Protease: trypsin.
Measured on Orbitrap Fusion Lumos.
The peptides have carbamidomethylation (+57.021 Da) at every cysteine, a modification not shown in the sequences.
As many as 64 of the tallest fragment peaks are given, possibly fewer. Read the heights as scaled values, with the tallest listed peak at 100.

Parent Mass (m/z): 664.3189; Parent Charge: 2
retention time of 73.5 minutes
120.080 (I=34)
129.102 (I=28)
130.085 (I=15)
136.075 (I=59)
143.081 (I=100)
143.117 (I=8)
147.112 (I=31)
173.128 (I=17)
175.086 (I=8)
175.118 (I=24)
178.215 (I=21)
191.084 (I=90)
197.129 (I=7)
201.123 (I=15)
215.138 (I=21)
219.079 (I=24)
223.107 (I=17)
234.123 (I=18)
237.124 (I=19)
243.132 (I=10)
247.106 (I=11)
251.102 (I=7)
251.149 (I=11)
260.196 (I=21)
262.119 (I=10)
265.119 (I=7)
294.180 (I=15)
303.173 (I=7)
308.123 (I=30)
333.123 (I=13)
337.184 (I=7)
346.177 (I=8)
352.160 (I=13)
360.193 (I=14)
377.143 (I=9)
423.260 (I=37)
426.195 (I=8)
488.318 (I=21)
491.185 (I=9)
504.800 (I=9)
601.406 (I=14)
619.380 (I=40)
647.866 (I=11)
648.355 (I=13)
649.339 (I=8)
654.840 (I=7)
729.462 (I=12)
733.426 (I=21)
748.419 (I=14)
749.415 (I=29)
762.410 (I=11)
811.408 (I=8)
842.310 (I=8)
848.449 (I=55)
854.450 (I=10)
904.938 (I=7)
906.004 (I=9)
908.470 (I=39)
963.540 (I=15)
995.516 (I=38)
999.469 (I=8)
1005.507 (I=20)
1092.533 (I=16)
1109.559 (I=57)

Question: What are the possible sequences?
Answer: SMNFDNPVYLK - 99%

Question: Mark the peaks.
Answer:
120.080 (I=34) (immonium F)
129.102 (I=28) (y1-H2O)
130.085 (I=15) (y1-NH3)
136.075 (I=59) (immonium Y)
143.081 (I=100) (n/a)
143.117 (I=8) (n/a)
147.112 (I=31) (y1)
173.128 (I=17) (n/a)
175.086 (I=8) (n/a)
175.118 (I=24) (n/a)
178.215 (I=21) (n/a)
191.084 (I=90) (a2)
197.129 (I=7) (int. PV)
201.123 (I=15) (n/a)
215.138 (I=21) (n/a)
219.079 (I=24) (b2)
223.107 (I=17) (n/a)
234.123 (I=18) (int. NF-CO)
237.124 (I=19) (n/a)
243.132 (I=10) (n/a)
247.106 (I=11) (n/a)
251.102 (I=7) (n/a)
251.149 (I=11) (n/a)
260.196 (I=21) (y2)
262.119 (I=10) (int. NF)
265.119 (I=7) (n/a)
294.180 (I=15) (n/a)
303.173 (I=7) (n/a)
308.123 (I=30) (n/a)
333.123 (I=13) (b3)
337.184 (I=7) (n/a)
346.177 (I=8) (n/a)
352.160 (I=13) (n/a)
360.193 (I=14) (int. PVY)
377.143 (I=9) (int. NFD)
423.260 (I=37) (y3)
426.195 (I=8) (int. DNPV)
488.318 (I=21) (n/a)
491.185 (I=9) (int. NFDN)
504.800 (I=9) (n/a)
601.406 (I=14) (n/a)
619.380 (I=40) (y5)
647.866 (I=11) (n/a)
648.355 (I=13) (n/a)
649.339 (I=8) (n/a)
654.840 (I=7) (n/a)
729.462 (I=12) (n/a)
733.426 (I=21) (y6)
748.419 (I=14) (n/a)
749.415 (I=29) (n/a)
762.410 (I=11) (n/a)
811.408 (I=8) (n/a)
842.310 (I=8) (n/a)
848.449 (I=55) (y7)
854.450 (I=10) (n/a)
904.938 (I=7) (n/a)
906.004 (I=9) (n/a)
908.470 (I=39) (n/a)
963.540 (I=15) (n/a)
995.516 (I=38) (y8)
999.469 (I=8) (n/a)
1005.507 (I=20) (n/a)
1092.533 (I=16) (y9-NH3)
1109.559 (I=57) (y9)

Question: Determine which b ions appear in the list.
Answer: b2 and b3.

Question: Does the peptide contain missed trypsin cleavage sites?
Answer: None.

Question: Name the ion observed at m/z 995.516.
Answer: The peak at m/z 995.516 comes from y8, that is, the last 8 residues (FDNPVYLK), charge 1+.

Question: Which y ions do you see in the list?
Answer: y1, y2, y3, y5, y6, y7, y8 and y9.